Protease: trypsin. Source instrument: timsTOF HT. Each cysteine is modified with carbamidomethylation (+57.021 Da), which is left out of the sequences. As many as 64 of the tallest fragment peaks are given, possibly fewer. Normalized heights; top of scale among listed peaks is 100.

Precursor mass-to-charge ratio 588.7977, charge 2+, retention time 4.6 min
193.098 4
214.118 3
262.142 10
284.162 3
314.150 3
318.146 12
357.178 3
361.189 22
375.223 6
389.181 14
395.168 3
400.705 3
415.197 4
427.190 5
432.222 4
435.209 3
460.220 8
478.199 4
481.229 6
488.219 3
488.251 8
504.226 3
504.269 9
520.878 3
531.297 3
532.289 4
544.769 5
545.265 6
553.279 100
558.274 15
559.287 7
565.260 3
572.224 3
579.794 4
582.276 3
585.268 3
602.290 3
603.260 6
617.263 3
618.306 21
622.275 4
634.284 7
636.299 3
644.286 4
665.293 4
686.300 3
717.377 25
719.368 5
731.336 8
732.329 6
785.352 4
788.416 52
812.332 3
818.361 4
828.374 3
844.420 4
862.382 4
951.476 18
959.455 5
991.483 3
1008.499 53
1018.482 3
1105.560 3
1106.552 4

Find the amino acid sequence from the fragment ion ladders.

Precursor: m/z 588.7977; charge: 2+; neutral mass: 1175.581 Da.

Stepping through the y ions from the C-terminus, beginning from water plus a proton (19.018):
y2 262.142: +243.124 = a gap that could be D + K, or R + S
y3 375.223: +113.081 = L/I
y4 504.269: +129.046 = E
y5 618.306: +114.037 = N
y6 717.377: +99.071 = V
y7 788.416: +71.039 = A
y8 951.476: +163.060 = Y
y9 1008.499: +57.023 = G
y10 1105.560: +97.061 = P
Gap from the last y ion to MH+: 71.03 = A

b series (read from the N-terminus; start 1.007, a proton):
b ion 389.181: +388.174 = an open gap
b ion 460.220: +71.039 = A
b ion 559.287: +99.067 = V

Together the steps give APGYAVNEL[243.124], with each open stretch written as its mass. Leu and Ile weigh the same, so both are written L.

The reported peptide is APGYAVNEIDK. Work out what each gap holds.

The gap of 243.124 is DK, calculated 243.122.
The peptide's calculated mass is 1175.582 Da.

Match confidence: 99%
Peak identities: {"y2": 262.142, "y3": 375.223, "y4": 504.269, "y5": 618.306, "y6": 717.377, "y7": 788.416, "y8": 951.476, "y9": 1008.499, "y10": 1105.560, "y10++": 553.279, "b4": 389.181, "b5": 460.220, "b6": 559.287, "y9-NH3": 991.483, "y10-NH3++": 544.769, "b8-NH3": 785.352, "a4": 361.189, "a5": 432.222, "precursor-H2O++": 579.794, "int. VN": 214.118, "int. PGY": 318.146, "int. NEI": 357.178, "int. PGYAV": 488.251, "int. PGYAVN": 602.290}